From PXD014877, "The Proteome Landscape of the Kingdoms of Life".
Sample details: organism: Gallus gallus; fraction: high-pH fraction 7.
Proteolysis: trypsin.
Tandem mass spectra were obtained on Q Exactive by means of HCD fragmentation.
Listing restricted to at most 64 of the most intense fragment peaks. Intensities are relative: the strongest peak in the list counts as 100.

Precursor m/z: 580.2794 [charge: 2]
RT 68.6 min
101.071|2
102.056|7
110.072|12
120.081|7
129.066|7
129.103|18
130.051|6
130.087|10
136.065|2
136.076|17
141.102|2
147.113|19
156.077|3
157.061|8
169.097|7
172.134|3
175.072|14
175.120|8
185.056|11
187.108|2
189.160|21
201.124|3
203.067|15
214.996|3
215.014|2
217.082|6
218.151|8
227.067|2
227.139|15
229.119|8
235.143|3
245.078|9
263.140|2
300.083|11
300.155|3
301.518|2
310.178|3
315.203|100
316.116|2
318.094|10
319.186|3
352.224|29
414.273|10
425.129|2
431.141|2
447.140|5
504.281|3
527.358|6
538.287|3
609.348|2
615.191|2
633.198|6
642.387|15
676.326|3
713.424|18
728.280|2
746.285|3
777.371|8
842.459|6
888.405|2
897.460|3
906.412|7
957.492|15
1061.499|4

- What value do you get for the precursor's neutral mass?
  In daltons, 1158.544, from (m/z − 1.00728) × 2.

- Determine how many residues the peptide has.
  11 residues in total.

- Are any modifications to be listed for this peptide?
  Reportable modification: yes; deamidation on N1.

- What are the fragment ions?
  y1 147.113; y2 218.151; y3 315.203; y4 414.273; y5 527.358; y6 642.387; y7 713.424; y8 842.459; y9 957.492; b2 203.067; b3 318.094; b4 447.140; b6 633.198; b7 746.285; y1-H2O 129.103; y1-NH3 130.087; y2-NH3 201.124; b2-H2O 185.056; b3-H2O 300.083; b6-H2O 615.191; b7-H2O 728.280; a2 175.072; int PA-CO 141.102; int PA 169.097; int DE-CO 217.082; int DE-H2O 227.067; int DL 229.119; int DE 245.078; int ADL 300.155; int DEA 316.116; int DEAD 431.141; immonium E 102.056

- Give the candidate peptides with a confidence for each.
  N(deam)SDEADLVPAK
Estimated probability: 0.99

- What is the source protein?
  Chromobox protein homolog 1 (CBX1, P83916, Homo sapiens), residues 140 to 150; number of other genes with the same peptide: 9.

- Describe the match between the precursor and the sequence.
  The calculated value is m/z 580.2775, and the resulting error is +3.3 ppm.

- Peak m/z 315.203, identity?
  The identity of the m/z 315.203 peak is y3: the last 3 residues (PAK), charge 1+.